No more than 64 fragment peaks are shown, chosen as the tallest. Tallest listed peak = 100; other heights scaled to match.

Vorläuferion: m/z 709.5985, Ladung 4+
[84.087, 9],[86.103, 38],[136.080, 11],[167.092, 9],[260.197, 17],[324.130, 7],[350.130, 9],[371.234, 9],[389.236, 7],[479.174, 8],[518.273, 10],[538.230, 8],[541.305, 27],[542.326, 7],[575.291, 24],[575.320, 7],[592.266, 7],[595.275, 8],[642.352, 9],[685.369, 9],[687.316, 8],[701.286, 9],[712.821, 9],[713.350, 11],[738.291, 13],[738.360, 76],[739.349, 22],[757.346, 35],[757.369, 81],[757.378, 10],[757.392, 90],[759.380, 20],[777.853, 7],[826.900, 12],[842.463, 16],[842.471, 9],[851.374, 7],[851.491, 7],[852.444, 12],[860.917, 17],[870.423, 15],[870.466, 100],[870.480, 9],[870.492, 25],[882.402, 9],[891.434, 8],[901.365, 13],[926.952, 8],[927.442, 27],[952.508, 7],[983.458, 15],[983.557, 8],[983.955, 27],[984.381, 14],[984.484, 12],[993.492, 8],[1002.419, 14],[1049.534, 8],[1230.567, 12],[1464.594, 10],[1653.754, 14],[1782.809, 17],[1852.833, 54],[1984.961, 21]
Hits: {"VRLGDTDLIAEVEH(+57.02)DYTIYGEELK": 0.65, "VRLGDTDLIAEVE(+57.02)HDYTIYGEELK": 0.05}
The peaks do not settle the modification site.
Matched peaks (top candidate): {"260.197": "y_2+", "350.130": "int. YGE", "371.234": "y_3-H2O+", "389.236": "y_3+", "479.174": "int. YGEE", "518.273": "y_4+", "541.305": "b_5+", "575.291": "y_5+", "642.352": "b_6+", "712.821": "y_11++", "738.360": "y_6+", "757.378": "b_7+", "826.900": "y_13++", "842.463": "a_8+", "852.444": "b_8-H2O+", "860.917": "b_15++", "870.466": "b_8+", "882.402": "y_14-H2O++", "926.952": "y_15++", "952.508": "y_8+", "983.458": "y_16++", "983.557": "b_9+", "983.955": "b_17-H2O++", "984.484": "b_17-NH3++", "1049.534": "b_18++", "1230.567": "y_10+", "1852.833": "y_15+", "1984.961": "b_17+"}

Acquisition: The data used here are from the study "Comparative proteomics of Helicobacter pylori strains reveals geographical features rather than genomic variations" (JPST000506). The sample: organism: Helicobacter pylori. Protein digestion was performed with trypsin.